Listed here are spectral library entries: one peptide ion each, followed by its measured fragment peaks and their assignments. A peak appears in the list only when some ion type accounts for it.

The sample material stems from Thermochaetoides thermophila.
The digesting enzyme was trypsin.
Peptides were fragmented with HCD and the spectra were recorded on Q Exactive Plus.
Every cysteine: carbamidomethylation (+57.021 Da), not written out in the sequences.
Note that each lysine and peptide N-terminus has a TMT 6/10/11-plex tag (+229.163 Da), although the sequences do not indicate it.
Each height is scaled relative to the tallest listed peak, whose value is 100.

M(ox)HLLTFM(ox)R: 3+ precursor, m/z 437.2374
110.071;18 <immonium H>,
120.080;8 <immonium F>,
158.092;4 <y1-NH3>,
175.118;18 <y1>,
230.169;11 <intact tag>,
257.635;29 <b2++>,
258.155;5 <y2-CH4SO>,
314.177;11 <b3++>,
377.204;25 <b1>,
405.223;19 <y3-CH4SO>,
412.236;4 <b5-H2O++>,
450.265;86 <b2-CH4SO>,
469.221;8 <y3>,
486.268;18 <a2>,
506.271;93 <y4-CH4SO>,
514.263;100 <b2>,
563.349;20 <b3-CH4SO>,
570.269;31 <y4>,
619.355;86 <y5-CH4SO>,
627.346;9 <b3>,
683.353;22 <y5>,
732.439;14 <y6-CH4SO>
Reliability: very high

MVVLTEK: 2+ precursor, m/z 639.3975
230.169;100 <intact tag>,
333.214;23 <a1>,
361.209;72 <b1>,
376.274;51 <y1>,
432.282;15 <a2>,
460.278;69 <b2>,
505.317;22 <y2>,
531.352;8 <a3>,
559.346;77 <b3>,
606.365;58 <y3>,
630.393;9 <prec-H2O++>,
672.431;46 <b4>,
719.447;64 <y4>,
773.477;21 <b5>,
818.517;79 <y5>,
884.516;7 <b6-H2O>,
902.521;14 <b6>,
917.584;61 <y6>
Reliability: very high

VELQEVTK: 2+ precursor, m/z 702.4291
230.169;100 <intact tag>,
301.243;28 <a1>,
329.237;43 <b1>,
376.275;51 <y1>,
430.285;12 <a2>,
458.280;67 <b2>,
477.322;46 <y2>,
543.369;8 <a3>,
571.364;33 <b3>,
576.391;33 <y3>,
671.431;8 <a4>,
693.423;20 <prec-H2O++>,
693.919;29 <prec-NH3++>,
699.423;35 <b4>,
705.433;37 <y4>,
800.469;7 <a5>,
816.468;8 <y5-NH3>,
828.465;56 <b5>,
833.492;41 <y5>,
927.534;41 <b6>,
946.576;47 <y6>,
1028.580;19 <b7>,
1075.617;53 <y7>
Reliability: very high